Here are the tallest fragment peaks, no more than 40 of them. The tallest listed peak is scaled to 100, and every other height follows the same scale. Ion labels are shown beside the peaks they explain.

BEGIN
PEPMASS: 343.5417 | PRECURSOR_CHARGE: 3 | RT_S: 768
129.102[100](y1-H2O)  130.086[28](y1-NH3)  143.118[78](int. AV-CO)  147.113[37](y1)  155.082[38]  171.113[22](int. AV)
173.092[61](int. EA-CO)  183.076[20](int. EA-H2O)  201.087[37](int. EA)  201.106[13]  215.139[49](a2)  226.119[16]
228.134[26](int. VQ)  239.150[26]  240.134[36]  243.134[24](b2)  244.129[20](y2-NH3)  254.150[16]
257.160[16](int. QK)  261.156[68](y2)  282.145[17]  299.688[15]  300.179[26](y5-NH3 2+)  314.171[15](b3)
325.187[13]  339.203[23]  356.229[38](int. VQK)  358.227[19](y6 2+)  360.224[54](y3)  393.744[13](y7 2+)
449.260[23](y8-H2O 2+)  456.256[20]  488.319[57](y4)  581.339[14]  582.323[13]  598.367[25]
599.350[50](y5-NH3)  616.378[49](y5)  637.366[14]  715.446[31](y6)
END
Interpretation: IEAVQKVNK
How sure: confident
Other contenders: none
PTMs: none | Chemical formula: C45H81N13O14 | Calculated monoisotopic mass: 1027.6026 Da | Matched intensity: 76% | Cleavages seen: 7 of 8 | Protein match: Hepatoma-derived growth factor-related protein 2 (HDGFL2, Q7Z4V5) | Protein positions: 555-563 | Neutral mass: 1027.603 Da | Order taken from the database: I1-E2

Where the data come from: Sample species: Homo sapiens. Digested with trypsin. Fragmentation technique: HCD.